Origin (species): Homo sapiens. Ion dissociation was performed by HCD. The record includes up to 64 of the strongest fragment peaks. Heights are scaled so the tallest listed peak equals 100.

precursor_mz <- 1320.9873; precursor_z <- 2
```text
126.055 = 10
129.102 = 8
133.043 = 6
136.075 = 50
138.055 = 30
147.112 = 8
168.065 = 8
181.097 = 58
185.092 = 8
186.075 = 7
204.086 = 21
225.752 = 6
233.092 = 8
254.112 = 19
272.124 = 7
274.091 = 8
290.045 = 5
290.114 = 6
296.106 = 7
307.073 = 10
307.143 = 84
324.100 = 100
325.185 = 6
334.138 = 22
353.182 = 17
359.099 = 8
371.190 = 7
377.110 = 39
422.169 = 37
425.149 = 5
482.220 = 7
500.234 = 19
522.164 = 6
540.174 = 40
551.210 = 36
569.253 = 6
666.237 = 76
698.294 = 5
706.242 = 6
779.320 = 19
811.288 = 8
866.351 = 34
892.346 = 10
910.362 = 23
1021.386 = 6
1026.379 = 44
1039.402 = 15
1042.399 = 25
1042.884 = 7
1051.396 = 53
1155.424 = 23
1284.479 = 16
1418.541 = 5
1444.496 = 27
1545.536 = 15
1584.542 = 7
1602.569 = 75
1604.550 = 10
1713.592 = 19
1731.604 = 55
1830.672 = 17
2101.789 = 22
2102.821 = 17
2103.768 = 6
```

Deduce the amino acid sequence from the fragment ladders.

The precursor sits at m/z 1320.9873 with charge 2+, so the neutral mass is 2639.960 Da.

Series: y; read from: C-terminus; start: water plus a proton (19.018):
y1 147.112: +128.094 = K
y2 307.143: +160.031 = C(+57.02)
y3 422.169: +115.026 = D
y4 551.210: +129.041 = E
y5 666.237: +115.027 = D
y6 779.320: +113.083 = L/I
y7 866.351: +87.031 = S
y8 1026.379: +160.028 = C(+57.02)
y9 1155.424: +129.045 = E
y10 1284.479: +129.055 = E
y11 1444.496: +160.017 = C(+57.02)
y12 1545.536: +101.040 = T
y13 1602.569: +57.033 = G
y14 1731.604: +129.035 = E
y15 1830.672: +99.068 = V
y 2101.789: +271.117 = a gap (could be D + R, in either order)
Remaining mass between the last y ion and MH+: 539.18 = residues left unassigned

For the b series, read from the N-terminus and start from a proton (1.007):
b2 324.100: +323.093 = a gap (could be C(+57.02) + Y, in either order)
b3 425.149: +101.049 = T
b4 540.174: +115.025 = D
b 811.288: +271.114 = a gap (could be D + R, in either order)
b 910.362: +99.074 = V
b 1039.402: +129.040 = E

The steps fix {323.093}TD{271.114}VEGTC(cam)EEC(cam)SLDEDC(cam)K, where a mass stands for residues that they leave open. Read L as L or I.

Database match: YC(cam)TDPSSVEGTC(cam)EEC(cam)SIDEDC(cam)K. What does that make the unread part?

Gap 323.093 -> YC(cam) (323.094)
Gap 271.114 -> PSS (271.117)
The peptide's calculated mass is 2639.961 Da.

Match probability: 99%
Marked peaks:
y1 +K: 147.112
y2 +C(cam): 307.143
y3 +D: 422.169
y4 +E: 551.210
y5 +D: 666.237
y6 +I: 779.320
y7 +S: 866.351
y8 +C(cam): 1026.379
y9 +E: 1155.424
y10 +E: 1284.479
y11 +C(cam): 1444.496
y12 +T: 1545.536
y13 +G: 1602.569
y14 +E: 1731.604
y15 +V: 1830.672
y18 +PSS: 2101.789
y18++: 1051.396
b2 +YC(cam): 324.100
b3 +T: 425.149
b4 +D: 540.174
b7 +PSS: 811.288
b8 +V: 910.362
b9 +E: 1039.402
y1-H2O: 129.102
y2-NH3: 290.114
y13-H2O: 1584.542
y14-H2O: 1713.592
y18-H2O++: 1042.399
y18-NH3++: 1042.884
b4-H2O: 522.164
b6-H2O: 706.242
b8-H2O: 892.346
b9-H2O: 1021.386
a2: 296.106
int. PS: 185.092
int. PSS-H2O: 254.112
int. PSS: 272.124
int. C(cam)TD-H2O: 359.099
int. PSSV: 371.190
int. C(cam)TD: 377.110
int. PSSVE: 500.234
immonium C(cam): 133.043
immonium Y: 136.075